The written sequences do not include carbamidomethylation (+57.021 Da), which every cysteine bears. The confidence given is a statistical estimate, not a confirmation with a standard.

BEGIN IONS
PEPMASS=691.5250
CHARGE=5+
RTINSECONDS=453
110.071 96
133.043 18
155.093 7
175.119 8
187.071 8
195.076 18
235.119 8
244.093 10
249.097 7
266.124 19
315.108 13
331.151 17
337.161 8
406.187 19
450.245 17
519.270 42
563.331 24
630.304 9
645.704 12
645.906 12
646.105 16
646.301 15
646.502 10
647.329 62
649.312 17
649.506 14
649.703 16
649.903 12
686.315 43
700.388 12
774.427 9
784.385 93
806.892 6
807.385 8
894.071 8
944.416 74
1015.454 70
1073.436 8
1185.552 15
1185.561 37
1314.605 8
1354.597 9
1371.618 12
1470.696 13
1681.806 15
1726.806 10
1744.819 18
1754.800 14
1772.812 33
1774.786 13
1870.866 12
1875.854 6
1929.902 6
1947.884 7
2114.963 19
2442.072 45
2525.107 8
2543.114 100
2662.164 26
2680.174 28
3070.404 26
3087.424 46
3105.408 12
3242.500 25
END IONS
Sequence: NPHQALLHTANRPEDECVGEGLACHQLCAR, probability 0.99
Modifications: only the fixed ones
Calculated mass: 3452.5885 Da
Intensity explained: 71%
Neutral mass: 3452.589 Da
Marked peaks:
110.07  imm H
133.04  imm C(cam)
175.12  y1
187.07  internal GE
195.08  b2-NH3
235.12  internal PH
244.09  internal GEG
266.12  internal HQ
331.15  b3-H2O
337.16  internal HQA
406.19  y3
450.25  internal HQAL
519.27  y4
630.30  y5-NH3
647.33  y5
686.32  y12++
774.43  b7
784.39  y6
894.07  y23+++
944.42  y7
1015.45  y8
1185.56  y10
1314.61  y11
1354.60  y12-NH3
1371.62  y12
1470.70  y13
2442.07  y21
2525.11  y22-H2O
2543.11  y22
2662.16  y23-H2O
2680.17  y23
3087.42  y27-H2O
3242.50  y28

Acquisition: Sample details: material: cells. The peptides result from digestion with trypsin. Acquired on Orbitrap Fusion Lumos.